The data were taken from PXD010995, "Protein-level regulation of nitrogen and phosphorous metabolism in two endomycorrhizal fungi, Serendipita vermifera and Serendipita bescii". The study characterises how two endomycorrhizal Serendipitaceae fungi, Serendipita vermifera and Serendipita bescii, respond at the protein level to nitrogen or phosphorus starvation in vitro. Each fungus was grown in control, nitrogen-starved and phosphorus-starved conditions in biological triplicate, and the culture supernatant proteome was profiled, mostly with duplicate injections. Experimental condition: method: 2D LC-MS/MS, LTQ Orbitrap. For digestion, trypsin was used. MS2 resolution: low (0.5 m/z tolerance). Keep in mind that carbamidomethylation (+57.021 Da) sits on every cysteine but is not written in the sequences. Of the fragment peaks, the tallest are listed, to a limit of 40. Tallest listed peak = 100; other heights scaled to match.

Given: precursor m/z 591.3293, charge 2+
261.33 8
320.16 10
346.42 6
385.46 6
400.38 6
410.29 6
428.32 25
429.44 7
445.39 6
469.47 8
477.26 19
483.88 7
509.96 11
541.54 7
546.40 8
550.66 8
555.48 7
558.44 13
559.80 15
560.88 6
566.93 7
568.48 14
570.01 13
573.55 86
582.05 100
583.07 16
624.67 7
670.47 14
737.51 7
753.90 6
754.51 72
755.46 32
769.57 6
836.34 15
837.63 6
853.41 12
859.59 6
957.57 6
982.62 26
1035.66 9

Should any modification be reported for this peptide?
Nope.

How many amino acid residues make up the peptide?
Residues: 11.

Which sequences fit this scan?
AKEVPVPDAQK
Certainty: 0.99
Other possibilities: none in contention

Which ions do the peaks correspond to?
346.42 -> y3, 400.38 -> a4, 410.29 -> b4-H2O, 428.32 -> b4, 429.44 -> b4 isotope, 558.44 -> y5, 582.05 -> parent-H2O++, 737.51 -> y7-NH3, 754.51 -> y7, 755.46 -> y7 isotope, 853.41 -> y8, 982.62 -> y9, 1035.66 -> b10

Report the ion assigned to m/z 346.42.
The ion at m/z 346.42 is y3, corresponding to the last 3 residues (AQK), charge 1+.

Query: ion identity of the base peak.
Identity of m/z 582.05: parent-H2O++ - the whole peptide after loss of water.

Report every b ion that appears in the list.
b4 and b10.